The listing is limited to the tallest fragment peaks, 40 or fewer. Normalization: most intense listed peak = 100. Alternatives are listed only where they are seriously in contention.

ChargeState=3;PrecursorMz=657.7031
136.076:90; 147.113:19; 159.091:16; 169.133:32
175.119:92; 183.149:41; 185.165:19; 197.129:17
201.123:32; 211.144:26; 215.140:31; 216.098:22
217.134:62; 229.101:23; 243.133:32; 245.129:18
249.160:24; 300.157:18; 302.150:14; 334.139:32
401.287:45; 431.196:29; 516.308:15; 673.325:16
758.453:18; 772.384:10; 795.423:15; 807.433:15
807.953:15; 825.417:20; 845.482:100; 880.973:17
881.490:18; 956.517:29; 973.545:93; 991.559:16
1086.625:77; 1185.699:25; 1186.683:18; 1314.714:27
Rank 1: LPFGEIEVLQSNKDLIR, firm
Modified residues: none; Chemical formula: C89H147N23O27; Precursor mass error: +1.9 ppm; Intensity explained: 66%; Backbone bonds with an ion: 11 of 16; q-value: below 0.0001; Residues whose order the peaks leave open: L1-P2, G4-I6, N12-K13
Fragment annotation:
y7 845.482
y8 973.545
y1 175.119
y9 1086.625
int(PF-CO) 217.134
y3 401.287
a2 183.149
int(FGE) 334.139
int(EI) 243.133
int(EI-CO) 215.140
y8-NH3 956.517
y11 1314.714
b2 211.144
y10 1185.699
int(QS) 216.098
int(GEI) 300.157
y6 758.453
int(PF) 245.129
y15(2+) 880.973
y4 516.308
y14(2+) 807.433
int(PFG) 302.150

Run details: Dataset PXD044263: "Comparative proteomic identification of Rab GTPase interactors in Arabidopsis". The sample under study is from Arabidopsis thaliana. Experimental condition: strain: Col-0; material: roots; treatment: naphthyl acetic acid; dose: 5 µM; time: 3 days after treatment (17 days growth); medium: 0.3x Murashige and Skoog, 1% sucrose, liquid; extract: anti-GFP co-immunoprecipitation of crosslinked microsomes. Proteins were cut into peptides with trypsin. Mass spectrometer used: Q Exactive.